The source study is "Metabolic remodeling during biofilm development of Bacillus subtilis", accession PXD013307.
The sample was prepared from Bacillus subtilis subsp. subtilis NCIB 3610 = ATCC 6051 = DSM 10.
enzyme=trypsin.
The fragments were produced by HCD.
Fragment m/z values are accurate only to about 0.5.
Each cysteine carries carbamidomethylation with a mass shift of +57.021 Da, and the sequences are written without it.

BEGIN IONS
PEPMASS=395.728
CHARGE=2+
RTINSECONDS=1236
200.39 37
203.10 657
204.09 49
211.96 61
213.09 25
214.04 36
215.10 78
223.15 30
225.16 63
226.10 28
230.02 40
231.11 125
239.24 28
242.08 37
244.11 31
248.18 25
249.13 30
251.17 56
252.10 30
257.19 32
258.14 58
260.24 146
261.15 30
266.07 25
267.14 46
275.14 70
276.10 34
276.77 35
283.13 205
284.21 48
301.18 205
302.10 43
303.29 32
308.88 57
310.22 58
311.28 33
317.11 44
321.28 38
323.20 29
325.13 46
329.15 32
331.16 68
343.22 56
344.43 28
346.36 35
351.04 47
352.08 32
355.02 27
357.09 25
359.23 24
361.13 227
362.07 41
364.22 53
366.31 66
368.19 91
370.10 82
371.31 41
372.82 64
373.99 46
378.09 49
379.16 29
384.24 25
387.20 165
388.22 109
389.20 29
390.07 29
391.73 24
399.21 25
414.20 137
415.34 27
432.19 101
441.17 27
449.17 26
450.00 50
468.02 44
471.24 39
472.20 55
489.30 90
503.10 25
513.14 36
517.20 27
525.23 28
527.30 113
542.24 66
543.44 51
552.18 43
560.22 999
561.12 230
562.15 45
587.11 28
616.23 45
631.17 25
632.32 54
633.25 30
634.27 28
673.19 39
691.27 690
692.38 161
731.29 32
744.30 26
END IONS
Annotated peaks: 260.24: y2; 361.13: y3; 489.30: y4; 560.22: y5; 691.27: y6; 231.11: b2; 203.10: a2; 362.07: y3+i; 561.12: y5+i; 692.38: y6+i
What it could be:
#1 VMAQTIK [near certain, 98%]
Molecular formula: C34H63N9O10S
Explained intensity: 43%
Bond coverage: 5 of 6
Neutral mass: 789.441 Da
Order not shown by the fragments: I6-K7